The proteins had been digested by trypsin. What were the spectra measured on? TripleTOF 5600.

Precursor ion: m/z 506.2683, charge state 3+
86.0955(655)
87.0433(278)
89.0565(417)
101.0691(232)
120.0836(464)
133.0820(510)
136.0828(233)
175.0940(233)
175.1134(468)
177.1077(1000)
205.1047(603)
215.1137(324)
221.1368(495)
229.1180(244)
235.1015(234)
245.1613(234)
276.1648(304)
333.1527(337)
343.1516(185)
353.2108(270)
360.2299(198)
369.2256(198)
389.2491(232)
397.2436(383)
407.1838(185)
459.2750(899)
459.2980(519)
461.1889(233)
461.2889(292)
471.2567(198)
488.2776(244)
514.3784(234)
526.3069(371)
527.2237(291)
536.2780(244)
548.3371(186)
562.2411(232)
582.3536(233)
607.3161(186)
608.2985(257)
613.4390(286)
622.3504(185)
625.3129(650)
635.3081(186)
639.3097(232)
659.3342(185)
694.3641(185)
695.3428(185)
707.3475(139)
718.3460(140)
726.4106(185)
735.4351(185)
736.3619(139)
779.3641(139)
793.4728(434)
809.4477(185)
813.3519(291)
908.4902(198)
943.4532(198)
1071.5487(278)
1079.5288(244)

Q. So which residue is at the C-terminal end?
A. Arginine (R)

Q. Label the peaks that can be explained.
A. 276.1648 (y_2 +TR) | 389.2491 (y_3 +L) | 526.3069 (y_4 +H) | 793.4728 (y_7 +GPI) | 397.2436 (y_7²⁺) | 908.4902 (y_8 +D) | 1071.5487 (y_9 +Y) | 536.2780 (y_9²⁺) | 333.1527 (b_3 +GFQ) | 86.0955 (immonium L/I) | 101.0691 (immonium Q) | 120.0836 (immonium F)

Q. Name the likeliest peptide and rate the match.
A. GFQIYDGPIHLTR
Conf.: 0.99

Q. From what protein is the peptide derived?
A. Cell surface hyaluronidase CEMIP2 (CEMIP2, Q9UHN6), residues 870 to 882.

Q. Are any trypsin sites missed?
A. None present.

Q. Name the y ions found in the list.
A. y2, y3, y4, y7, y8 and y9.

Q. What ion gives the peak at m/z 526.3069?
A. The ion y_4 gives the peak at m/z 526.3069; it corresponds to the last 4 residues (HLTR), charge 1+.